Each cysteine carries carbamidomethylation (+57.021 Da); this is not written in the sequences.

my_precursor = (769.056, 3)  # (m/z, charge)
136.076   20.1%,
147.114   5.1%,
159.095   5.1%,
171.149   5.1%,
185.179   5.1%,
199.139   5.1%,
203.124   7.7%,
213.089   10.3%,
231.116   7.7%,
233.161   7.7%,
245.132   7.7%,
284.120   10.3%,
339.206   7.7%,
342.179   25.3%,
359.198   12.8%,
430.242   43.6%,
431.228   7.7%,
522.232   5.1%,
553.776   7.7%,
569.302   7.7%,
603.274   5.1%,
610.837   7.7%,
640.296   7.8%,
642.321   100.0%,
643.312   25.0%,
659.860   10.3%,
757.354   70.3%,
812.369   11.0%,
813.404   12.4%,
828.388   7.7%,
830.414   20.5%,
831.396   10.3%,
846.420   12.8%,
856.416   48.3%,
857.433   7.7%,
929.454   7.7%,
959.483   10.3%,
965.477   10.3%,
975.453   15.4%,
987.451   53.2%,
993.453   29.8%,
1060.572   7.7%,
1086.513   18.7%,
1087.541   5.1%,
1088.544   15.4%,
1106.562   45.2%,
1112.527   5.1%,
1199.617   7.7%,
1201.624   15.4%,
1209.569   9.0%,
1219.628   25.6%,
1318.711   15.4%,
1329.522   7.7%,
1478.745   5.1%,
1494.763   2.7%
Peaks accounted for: 359.198 y3 +PSR, 430.242 y4 +A, 642.321 y6 +PD, 757.354 y7 +D, 856.416 y8 +V, 987.451 y9 +M, 1086.513 y10 +V, 1199.617 y11 +L, 245.132 b2 +FP, 830.414 b9, 993.453 b10 +Y, 1106.562 b11 +I, 1219.628 b12 +L, 1318.711 b13 +V, 342.179 y3-NH3, 640.296 b7-H2O, 975.453 b10-H2O, 1088.544 b11-H2O, 1201.624 b12-H2O, 965.477 a10, 213.089 internal DP, 231.116 internal VM, 339.206 internal PGAL, 136.076 imm. Y
Peptide: FPGALDGATYILVMVDPDAPSR
Confidence in the match: 0.98
Lower-ranked matches: none close
Modifications: none | Molecular formula: C104H161N25O32S | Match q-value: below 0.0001 | Protein match: Phosphatidylethanolamine binding protein 4 (PEBP4, A0A4X1VEI0) | Residues: 169-190 | Observed mass: 2304.146 Da | Residues whose order the peaks leave open: F1-P2, G3-T9, P17-D18, P20-R22

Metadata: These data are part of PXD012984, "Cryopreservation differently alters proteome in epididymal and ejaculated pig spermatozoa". The sample was obtained from Sus scrofa domesticus. Sample conditions: material: spermatozoa. The digesting enzyme was trypsin. The instrument used was TripleTOF 5600.